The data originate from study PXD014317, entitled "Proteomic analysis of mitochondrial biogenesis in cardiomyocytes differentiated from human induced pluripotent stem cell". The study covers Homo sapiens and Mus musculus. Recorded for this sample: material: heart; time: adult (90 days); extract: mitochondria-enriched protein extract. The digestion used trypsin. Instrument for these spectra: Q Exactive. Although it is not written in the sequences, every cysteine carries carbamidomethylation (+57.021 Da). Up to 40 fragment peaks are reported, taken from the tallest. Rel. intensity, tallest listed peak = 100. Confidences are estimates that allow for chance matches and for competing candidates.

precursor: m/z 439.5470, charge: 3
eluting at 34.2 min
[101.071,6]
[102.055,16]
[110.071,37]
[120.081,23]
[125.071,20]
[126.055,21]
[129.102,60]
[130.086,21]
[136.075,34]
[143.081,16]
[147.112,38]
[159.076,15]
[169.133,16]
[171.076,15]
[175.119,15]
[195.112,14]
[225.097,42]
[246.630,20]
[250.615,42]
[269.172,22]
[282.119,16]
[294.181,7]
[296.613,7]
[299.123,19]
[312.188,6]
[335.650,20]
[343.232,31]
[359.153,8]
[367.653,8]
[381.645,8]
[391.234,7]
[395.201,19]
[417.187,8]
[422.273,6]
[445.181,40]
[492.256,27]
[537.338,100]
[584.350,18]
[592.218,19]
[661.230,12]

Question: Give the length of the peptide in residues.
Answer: It has 12 residues.

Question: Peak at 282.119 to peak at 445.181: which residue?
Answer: Gap 163.062: tyrosine (Y), residue mass 163.063.

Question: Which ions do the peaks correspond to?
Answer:
- 147.112: y1 +K
- 343.232: y3 +PV
- 537.338: y5 +PP
- 269.172: y5++
- 225.097: b2 +SH
- 282.119: b3 +G
- 445.181: b4 +Y
- 592.218: b5 +M[+15.9949]
- 296.613: b5++
- 129.102: y1-H2O
- 130.086: y1-NH3
- 422.273: y4-H2O
- 381.645: b7-H2O++
- 417.187: a4
- 195.112: PP internal
- 294.181: PPV internal
- 391.234: PPPV internal
- 110.071: H immonium
- 136.075: Y immonium

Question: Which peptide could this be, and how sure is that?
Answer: SHGYM[+15.9949]STPPPVK [99%]